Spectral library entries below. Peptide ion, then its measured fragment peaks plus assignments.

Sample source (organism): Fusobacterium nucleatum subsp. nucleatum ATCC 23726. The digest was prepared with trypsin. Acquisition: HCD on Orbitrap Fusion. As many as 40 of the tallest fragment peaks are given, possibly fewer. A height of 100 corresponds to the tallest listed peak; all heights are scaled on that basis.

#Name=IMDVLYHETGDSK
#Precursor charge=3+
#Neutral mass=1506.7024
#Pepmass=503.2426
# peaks
129.10		100 <y1-H2O>
130.09		36 <y1-NH3>
136.08		34 <imm(Y)>
141.10		21
147.11		55 <y1>
169.10		22
169.13		74
175.12		22
187.11		34
197.13		37
204.13		31
215.10		31
215.14		58
217.14		48 <a2>
218.06		51
233.17		56
234.15		60 <y2>
247.08		35
260.20		25
263.14		74
289.13		23
303.20		22
317.13		42
317.22		21
346.14		25 <int. MDV>
464.75		26
473.32		62
487.32		24
507.24		24 <y5>
540.21		30
588.37		27
636.28		26 <y6>
645.37		33
689.42		30
760.40		58
762.46		19
773.34		36 <y7>
831.43		30
928.48		45
936.41		27 <y8>
//
ID confidence: 99%

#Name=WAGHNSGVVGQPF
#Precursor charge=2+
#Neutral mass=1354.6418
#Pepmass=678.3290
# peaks
120.08		10 <imm(F)>
129.10		29
130.09		4
136.08		8
147.11		7
166.09		6 <y1>
175.12		7
185.17		9
197.13		4
200.14		8
202.08		5 <int. NS>
209.09		3
213.16		5
215.14		12
216.10		7
228.13		5
261.16		5
263.14		100 <y2>
273.12		16
277.12		8
294.18		8
332.20		4
345.21		4
386.20		4
390.20		4
424.21		4 <a4>
452.21		5 <b4>
458.26		6
555.35		4
566.25		6 <b5>
693.28		4 <b7-NH3>
710.30		7 <b7>
781.38		9 <a8>
792.34		6 <b8-NH3>
809.37		20 <b8>
863.50		4
908.44		7 <b9>
965.46		5 <b10>
1017.50		5
1093.52		6 <b11>
//
ID confidence: 99%